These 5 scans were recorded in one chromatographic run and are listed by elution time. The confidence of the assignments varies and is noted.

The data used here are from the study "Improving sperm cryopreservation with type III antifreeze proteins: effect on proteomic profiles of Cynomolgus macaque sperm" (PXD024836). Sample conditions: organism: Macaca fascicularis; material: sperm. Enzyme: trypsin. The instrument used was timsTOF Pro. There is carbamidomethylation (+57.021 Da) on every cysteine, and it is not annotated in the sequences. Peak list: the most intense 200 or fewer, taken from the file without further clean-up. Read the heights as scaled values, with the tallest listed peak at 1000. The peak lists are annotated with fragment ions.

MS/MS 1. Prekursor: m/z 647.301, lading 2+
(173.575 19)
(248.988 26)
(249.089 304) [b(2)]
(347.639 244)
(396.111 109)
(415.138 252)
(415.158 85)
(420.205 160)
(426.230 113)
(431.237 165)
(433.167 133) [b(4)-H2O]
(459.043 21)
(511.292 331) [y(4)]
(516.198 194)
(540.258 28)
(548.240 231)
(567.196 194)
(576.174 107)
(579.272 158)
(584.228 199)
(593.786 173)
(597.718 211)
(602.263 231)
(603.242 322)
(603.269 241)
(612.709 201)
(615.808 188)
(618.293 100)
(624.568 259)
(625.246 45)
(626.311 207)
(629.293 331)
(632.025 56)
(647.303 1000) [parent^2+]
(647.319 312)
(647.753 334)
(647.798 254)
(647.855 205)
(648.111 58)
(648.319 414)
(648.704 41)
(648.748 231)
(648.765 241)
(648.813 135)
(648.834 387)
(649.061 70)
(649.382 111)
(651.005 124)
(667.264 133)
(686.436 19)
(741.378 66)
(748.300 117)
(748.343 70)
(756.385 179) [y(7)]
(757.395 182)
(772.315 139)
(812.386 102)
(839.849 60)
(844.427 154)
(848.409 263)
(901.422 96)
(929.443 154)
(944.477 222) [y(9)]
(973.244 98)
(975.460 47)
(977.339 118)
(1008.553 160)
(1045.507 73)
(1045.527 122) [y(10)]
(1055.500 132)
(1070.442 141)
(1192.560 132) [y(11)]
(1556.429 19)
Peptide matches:
1. TM[+15.9949]TTSASSHLNK, 50%
2. another sequence or form, 50%
Precursor neutral mass: 1292.587 Da

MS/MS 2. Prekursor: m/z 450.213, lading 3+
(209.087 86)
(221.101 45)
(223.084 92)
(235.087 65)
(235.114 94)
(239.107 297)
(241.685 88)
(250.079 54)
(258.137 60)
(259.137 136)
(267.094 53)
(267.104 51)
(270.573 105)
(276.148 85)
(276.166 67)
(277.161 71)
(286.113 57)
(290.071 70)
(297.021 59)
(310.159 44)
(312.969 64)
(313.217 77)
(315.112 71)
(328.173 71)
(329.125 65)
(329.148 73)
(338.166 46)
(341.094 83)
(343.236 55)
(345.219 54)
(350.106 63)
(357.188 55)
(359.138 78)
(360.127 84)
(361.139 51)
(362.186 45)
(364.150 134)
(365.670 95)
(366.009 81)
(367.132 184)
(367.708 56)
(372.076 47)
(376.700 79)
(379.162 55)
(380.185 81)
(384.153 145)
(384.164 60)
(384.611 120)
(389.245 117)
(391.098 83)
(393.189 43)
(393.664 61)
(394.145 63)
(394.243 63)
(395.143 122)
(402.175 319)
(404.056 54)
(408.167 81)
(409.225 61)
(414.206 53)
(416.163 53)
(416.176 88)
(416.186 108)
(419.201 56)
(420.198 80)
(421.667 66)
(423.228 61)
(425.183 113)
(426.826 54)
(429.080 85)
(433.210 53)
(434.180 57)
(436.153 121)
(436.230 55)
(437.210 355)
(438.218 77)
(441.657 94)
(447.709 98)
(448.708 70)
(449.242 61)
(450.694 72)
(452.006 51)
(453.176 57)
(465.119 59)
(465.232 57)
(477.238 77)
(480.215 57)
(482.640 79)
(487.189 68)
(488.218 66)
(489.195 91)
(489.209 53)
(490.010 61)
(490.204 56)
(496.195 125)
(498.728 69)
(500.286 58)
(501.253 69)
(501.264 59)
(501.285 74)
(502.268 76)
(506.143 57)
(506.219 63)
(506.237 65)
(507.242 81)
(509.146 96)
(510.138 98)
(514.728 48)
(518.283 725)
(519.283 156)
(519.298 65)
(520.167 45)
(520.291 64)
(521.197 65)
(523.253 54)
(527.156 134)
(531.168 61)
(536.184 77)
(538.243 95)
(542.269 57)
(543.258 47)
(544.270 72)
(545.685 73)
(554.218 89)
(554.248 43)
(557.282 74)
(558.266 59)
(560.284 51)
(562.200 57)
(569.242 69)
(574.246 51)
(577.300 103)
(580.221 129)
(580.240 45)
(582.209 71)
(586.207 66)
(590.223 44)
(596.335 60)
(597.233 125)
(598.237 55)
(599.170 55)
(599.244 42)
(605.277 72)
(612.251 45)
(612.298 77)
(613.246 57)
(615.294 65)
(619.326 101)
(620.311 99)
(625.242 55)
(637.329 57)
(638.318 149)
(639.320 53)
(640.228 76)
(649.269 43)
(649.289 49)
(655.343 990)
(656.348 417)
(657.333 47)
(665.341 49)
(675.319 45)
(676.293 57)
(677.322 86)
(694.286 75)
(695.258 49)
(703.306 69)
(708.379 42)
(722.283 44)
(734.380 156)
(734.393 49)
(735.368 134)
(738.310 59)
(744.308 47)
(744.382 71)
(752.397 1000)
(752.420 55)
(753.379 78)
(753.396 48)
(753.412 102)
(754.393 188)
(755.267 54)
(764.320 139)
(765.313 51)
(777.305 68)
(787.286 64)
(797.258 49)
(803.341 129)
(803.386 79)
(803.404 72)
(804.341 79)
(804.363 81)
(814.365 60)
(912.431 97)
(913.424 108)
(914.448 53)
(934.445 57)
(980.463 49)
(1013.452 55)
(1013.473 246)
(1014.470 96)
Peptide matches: unidentified
Precursor neutral mass: 1347.617 Da

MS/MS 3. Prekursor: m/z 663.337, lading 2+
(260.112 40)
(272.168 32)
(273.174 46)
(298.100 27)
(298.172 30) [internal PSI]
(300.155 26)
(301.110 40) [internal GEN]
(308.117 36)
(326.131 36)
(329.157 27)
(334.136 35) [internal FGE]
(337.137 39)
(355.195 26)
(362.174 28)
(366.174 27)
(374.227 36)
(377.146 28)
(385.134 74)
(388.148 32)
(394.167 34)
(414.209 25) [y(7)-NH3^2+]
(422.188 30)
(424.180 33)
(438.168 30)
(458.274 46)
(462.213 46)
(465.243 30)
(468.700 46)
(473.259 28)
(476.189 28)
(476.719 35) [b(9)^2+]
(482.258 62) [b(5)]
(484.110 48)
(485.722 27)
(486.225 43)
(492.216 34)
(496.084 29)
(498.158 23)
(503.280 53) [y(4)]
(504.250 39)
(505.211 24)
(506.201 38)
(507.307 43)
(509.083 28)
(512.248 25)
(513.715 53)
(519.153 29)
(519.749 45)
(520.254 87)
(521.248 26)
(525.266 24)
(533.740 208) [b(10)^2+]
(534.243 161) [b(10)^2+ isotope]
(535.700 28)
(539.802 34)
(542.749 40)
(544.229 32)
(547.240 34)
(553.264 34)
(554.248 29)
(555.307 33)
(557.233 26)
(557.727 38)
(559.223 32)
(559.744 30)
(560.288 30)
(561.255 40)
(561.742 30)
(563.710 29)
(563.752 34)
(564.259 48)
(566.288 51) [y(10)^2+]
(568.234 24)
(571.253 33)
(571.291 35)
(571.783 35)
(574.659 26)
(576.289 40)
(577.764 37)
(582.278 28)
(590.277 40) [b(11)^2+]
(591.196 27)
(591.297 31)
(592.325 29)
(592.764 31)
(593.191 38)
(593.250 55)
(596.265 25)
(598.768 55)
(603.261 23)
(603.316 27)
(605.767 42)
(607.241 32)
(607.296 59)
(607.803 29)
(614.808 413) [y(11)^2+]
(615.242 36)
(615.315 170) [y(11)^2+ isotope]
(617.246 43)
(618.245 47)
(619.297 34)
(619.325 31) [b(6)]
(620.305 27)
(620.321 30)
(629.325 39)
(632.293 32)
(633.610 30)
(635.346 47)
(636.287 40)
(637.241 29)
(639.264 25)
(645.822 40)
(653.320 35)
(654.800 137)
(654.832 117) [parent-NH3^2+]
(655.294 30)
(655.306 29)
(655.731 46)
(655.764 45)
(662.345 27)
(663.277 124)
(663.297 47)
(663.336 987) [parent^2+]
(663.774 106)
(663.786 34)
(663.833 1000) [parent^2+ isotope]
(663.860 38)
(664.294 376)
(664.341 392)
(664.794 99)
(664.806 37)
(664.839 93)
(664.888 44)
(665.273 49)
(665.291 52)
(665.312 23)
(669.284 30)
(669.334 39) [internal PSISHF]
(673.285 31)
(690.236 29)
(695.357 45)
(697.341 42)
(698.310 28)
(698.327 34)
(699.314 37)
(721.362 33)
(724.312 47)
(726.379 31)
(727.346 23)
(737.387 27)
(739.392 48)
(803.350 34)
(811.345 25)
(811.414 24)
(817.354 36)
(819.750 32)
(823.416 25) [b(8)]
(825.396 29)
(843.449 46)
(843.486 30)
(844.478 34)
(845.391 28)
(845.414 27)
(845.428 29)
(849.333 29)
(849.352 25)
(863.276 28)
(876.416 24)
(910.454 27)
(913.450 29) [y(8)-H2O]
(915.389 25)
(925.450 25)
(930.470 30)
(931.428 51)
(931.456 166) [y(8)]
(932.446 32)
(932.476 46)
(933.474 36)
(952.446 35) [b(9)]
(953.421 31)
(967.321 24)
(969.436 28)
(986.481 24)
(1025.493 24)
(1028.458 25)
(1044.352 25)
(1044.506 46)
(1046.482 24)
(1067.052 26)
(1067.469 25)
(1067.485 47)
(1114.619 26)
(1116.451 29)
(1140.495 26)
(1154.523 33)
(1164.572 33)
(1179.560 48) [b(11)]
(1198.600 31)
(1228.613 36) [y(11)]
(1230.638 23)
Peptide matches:
1. PPSISHFGENIK, 99%
Calculated mass: 1324.6776 Da
Precursor neutral mass: 1324.659 Da

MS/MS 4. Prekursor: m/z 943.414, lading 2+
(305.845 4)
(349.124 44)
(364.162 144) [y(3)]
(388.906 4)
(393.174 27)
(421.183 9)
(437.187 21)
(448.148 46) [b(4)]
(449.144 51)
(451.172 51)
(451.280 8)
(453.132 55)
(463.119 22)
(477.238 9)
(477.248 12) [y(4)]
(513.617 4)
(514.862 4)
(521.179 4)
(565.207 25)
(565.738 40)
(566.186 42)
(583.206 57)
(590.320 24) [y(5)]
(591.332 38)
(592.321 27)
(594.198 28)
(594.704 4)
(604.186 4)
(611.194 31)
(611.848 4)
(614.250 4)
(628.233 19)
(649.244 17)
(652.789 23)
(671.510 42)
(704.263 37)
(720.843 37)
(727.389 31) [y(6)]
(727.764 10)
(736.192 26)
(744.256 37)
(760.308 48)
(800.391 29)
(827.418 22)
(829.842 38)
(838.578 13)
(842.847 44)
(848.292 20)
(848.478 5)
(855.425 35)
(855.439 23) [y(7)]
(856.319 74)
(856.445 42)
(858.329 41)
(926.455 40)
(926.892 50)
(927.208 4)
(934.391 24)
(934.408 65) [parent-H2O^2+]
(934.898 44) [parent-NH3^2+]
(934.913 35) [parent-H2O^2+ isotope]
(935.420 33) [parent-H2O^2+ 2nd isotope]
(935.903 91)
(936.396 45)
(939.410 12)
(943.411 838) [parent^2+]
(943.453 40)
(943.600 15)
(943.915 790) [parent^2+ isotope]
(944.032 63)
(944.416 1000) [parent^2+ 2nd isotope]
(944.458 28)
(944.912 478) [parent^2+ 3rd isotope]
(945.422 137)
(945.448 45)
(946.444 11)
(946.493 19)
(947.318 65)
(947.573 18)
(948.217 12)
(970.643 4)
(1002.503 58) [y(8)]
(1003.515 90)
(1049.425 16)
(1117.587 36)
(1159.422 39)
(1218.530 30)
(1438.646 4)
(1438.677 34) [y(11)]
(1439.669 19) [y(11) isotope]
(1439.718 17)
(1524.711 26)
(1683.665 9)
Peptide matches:
1. CGTEYCLFQHILCGK, 50%
2. another sequence or form, 50%
Precursor neutral mass: 1884.813 Da

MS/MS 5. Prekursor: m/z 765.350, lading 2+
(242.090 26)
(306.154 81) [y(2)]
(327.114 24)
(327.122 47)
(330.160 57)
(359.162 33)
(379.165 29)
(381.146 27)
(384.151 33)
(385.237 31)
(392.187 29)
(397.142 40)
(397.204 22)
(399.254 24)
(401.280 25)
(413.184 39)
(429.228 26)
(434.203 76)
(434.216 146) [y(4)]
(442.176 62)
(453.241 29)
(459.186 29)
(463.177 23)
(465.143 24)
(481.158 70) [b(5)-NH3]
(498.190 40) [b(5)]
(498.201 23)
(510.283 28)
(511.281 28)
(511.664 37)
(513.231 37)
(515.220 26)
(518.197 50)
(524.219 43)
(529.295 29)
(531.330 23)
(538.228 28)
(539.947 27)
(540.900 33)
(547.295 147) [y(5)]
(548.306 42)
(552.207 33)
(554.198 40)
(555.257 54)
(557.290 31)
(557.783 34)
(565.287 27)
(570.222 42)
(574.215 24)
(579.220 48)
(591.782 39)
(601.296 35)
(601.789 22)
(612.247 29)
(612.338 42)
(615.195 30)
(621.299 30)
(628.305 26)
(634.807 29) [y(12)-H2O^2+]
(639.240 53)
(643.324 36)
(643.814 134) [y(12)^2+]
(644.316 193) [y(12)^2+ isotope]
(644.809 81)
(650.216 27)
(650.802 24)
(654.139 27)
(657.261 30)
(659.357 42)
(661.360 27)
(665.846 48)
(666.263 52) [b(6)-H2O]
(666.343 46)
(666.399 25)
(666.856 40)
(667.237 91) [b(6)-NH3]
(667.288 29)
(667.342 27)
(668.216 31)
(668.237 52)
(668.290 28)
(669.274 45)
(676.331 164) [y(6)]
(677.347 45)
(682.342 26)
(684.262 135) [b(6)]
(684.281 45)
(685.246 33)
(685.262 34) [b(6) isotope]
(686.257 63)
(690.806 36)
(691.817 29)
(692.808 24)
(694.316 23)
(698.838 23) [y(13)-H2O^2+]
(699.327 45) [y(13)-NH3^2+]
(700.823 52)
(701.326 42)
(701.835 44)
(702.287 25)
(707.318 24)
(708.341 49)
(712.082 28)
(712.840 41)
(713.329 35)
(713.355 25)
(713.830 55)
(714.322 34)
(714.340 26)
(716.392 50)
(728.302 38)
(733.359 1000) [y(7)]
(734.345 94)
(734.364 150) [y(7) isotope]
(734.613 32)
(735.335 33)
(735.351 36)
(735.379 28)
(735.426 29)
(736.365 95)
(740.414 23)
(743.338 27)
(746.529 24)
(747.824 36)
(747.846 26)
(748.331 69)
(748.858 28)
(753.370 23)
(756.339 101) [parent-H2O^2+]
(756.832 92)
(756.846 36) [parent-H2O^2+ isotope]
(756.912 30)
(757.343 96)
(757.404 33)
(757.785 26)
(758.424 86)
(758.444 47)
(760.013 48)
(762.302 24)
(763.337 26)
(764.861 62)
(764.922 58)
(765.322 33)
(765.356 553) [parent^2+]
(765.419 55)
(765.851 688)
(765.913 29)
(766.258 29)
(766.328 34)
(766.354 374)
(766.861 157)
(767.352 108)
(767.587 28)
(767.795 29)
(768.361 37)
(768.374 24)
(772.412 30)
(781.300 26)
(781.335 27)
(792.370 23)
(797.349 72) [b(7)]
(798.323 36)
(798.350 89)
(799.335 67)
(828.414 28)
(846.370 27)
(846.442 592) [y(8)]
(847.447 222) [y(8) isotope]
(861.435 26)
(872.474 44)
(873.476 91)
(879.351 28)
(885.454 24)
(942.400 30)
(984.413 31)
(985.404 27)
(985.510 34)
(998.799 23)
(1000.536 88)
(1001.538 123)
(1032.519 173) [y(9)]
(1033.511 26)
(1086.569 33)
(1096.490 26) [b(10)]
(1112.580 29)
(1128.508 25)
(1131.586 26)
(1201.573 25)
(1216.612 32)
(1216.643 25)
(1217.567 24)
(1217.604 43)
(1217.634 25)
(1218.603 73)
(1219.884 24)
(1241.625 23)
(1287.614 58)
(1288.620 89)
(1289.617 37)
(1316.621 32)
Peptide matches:
1. DQNT[-18.0106]GWIGELGAMR, 60%
2. D[-18.0106]QNTGWIGELGAMR, 25%
3. another sequence or form, 15%
The peaks do not settle the modification site.
Precursor neutral mass: 1528.685 Da